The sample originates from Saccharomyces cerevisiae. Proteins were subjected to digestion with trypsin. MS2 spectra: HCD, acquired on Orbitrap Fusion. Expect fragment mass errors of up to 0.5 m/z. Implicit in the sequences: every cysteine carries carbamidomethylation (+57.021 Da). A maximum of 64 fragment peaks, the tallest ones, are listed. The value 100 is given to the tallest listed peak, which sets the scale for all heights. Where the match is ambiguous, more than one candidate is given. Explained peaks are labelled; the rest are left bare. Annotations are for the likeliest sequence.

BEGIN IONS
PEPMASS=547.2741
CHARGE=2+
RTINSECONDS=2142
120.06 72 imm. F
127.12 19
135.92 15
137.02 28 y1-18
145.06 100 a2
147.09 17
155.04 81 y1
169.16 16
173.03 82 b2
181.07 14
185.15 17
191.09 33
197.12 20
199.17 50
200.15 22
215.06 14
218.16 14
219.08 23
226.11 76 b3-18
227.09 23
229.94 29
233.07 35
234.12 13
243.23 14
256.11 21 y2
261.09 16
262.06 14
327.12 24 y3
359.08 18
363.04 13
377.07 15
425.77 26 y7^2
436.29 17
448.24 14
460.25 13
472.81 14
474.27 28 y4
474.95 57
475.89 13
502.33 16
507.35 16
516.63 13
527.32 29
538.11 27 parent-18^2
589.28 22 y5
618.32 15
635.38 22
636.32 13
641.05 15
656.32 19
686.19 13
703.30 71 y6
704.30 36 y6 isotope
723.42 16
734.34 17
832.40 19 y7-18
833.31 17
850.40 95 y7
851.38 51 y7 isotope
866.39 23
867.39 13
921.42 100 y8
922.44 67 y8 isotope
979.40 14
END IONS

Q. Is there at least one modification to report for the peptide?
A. Yes. Present: a heavy SILAC label on K10.

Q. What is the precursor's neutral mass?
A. (m/z − 1.00728) × 2 = 1092.534 Da.

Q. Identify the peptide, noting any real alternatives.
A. ATAFNDFATK[Label:13C(6)15N(2)]
Probability: 99%
Close rivals: none

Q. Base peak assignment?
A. The ion observed at m/z 145.06 is a2. It represents the first 2 residues (AT), charge 1+, minus CO.

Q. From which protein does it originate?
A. Replication factor A protein 1 (RFA1, P22336), residues 235 to 244.